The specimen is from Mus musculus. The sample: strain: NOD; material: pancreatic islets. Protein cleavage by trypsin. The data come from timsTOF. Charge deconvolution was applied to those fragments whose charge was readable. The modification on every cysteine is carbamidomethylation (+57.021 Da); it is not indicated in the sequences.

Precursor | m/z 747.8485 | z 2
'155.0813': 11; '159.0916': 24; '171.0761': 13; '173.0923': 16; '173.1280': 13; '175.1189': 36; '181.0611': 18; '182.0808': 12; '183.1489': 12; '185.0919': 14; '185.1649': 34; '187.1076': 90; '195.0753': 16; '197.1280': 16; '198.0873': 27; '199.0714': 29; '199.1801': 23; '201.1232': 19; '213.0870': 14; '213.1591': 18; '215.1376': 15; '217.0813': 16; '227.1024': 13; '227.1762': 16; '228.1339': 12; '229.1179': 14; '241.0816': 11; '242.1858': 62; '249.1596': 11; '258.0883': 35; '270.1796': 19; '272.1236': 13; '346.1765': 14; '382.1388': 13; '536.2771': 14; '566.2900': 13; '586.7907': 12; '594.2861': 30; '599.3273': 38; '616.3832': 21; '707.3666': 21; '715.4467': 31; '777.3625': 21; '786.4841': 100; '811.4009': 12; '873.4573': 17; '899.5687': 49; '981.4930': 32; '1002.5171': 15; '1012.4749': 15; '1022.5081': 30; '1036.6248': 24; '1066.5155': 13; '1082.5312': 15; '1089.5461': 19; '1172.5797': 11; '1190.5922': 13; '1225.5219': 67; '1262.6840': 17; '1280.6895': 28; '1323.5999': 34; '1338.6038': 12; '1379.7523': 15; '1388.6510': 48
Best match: none found
Observed mass: 1493.682 Da